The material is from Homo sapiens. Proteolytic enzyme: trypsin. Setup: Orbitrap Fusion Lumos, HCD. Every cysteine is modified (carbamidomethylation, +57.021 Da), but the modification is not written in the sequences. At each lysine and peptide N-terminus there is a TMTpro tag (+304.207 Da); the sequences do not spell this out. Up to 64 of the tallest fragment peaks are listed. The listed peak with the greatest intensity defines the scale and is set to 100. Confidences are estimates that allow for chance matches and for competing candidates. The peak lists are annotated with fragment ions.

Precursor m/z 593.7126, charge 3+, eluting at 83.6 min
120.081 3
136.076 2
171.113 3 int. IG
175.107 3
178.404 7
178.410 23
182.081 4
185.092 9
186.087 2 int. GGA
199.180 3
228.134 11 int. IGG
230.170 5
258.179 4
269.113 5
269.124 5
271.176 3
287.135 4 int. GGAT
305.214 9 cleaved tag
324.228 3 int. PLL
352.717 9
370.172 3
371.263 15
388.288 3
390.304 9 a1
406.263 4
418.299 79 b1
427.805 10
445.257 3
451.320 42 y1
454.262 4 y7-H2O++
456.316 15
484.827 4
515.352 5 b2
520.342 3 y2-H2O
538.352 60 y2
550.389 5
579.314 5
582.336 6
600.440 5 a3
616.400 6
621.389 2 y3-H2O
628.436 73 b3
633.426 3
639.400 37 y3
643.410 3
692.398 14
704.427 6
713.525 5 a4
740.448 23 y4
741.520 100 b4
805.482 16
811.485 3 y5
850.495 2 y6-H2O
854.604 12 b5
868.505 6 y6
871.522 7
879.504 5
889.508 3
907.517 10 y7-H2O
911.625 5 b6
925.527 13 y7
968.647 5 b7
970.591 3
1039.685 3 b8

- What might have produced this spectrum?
  IPLLIGGATTSK (firm, 99%)

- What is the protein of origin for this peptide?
  Methionine synthase (MTR, Q99707), residues 854 to 865.